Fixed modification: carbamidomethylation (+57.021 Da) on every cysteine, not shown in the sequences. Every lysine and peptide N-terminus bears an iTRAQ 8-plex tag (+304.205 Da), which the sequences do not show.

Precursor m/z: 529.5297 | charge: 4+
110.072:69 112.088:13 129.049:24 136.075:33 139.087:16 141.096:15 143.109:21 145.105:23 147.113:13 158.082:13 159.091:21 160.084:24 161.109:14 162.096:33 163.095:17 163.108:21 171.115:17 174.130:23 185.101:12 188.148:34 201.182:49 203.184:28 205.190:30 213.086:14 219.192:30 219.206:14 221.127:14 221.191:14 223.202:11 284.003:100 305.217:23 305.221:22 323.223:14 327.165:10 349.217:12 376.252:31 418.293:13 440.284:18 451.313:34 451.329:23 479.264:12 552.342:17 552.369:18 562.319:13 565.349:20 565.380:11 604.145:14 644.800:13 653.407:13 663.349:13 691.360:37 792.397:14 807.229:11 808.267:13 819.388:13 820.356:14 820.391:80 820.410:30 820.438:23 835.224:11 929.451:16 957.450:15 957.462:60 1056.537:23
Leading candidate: AGEEEHVYSFPNK (confidence 99%)
Chemical formula: C81[13C]14H143N23[15N]2O29; Error: +0.1 ppm; Intensity explained: 27%; Protein: Paxillin (PXN, A0ABI7ZX44); Residues: 111-123; Neutral mass: 2114.090 Da
Annotated peaks: imm. H at 110.072, imm. Y at 136.075, b1 at 376.252, y1 at 451.313, b3 at 562.319, b9-H2O²⁺ at 644.800, b4 at 691.360, b5 at 820.391, b6 at 957.462, b7 at 1056.537

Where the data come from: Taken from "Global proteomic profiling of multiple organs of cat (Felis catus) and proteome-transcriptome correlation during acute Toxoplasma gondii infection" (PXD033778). Biological source: Felis catus. Conditions of this sample: time: 7 days post-infection. Proteins were digested with trypsin. Analysis was carried out on TripleTOF 5600.